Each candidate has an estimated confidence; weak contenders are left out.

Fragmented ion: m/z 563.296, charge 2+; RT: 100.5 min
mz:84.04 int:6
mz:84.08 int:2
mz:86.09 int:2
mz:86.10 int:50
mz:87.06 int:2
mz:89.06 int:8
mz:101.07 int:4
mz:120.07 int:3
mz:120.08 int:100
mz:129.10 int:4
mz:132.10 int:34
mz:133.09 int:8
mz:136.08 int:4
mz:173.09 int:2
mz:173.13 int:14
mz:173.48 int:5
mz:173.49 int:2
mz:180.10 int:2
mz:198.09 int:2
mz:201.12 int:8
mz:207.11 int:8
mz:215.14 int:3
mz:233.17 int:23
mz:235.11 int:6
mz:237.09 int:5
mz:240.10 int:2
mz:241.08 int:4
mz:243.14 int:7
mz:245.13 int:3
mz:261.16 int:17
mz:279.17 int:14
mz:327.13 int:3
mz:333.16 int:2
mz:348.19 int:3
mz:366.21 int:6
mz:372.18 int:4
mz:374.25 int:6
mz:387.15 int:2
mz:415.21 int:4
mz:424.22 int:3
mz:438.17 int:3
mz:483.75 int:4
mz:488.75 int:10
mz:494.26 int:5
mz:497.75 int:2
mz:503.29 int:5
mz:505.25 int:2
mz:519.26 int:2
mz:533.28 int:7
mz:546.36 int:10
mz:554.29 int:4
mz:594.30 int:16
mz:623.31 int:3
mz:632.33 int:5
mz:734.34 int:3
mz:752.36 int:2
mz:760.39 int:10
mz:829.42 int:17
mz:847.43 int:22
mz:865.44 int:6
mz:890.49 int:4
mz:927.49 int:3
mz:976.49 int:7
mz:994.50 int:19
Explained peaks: 132.10 y1 +L, 279.17 y2 +F, 366.21 y3 +S, 494.26 y4 +Q, 623.31 y5 +E, 752.36 y6 +E, 865.44 y7 +I, 261.16 b2 +FI, 374.25 b3 +I, 503.29 b4 +E, 632.33 b5 +E, 760.39 b6 +Q, 847.43 b7 +S, 994.50 b8 +F, 348.19 y3-H2O, 734.34 y6-H2O, 829.42 b7-H2O, 976.49 b8-H2O, 233.17 a2, 554.29 precursor-H2O(2+), 207.11 int SF-CO, 215.14 int IE-CO, 235.11 int SF, 243.14 int IE, 372.18 int IEE, 387.15 int EEQ, 84.04 E-H2O immonium, 86.10 L/I immonium, 101.07 Q immonium, 120.08 F immonium
Best hit: FIIEEQSFL, probability 99%
Modified residues: none; Calculated monoisotopic mass: 1124.5754 Da; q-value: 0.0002; Protein match: M-phase phosphoprotein 6 (MPHOSPH6, Q99547); Species: Homo sapiens; Order not fixed by the main ion series: F1-I2

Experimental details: The biological source of the sample is Homo sapiens. Experimental condition: run type: fraction series; strain: SK-N-MC expressing HLA-A*02:01; material: cells; health: Ewing sarcoma; treatment: interferon gamma; dose: 100 IU/mL; time: 24 h; extract: HLA class I peptides (bb7.2 immunoprecipitation); fraction: 2. The peptides were measured without protease digestion. MS/MS on Orbitrap Fusion, fragmentation by HCD.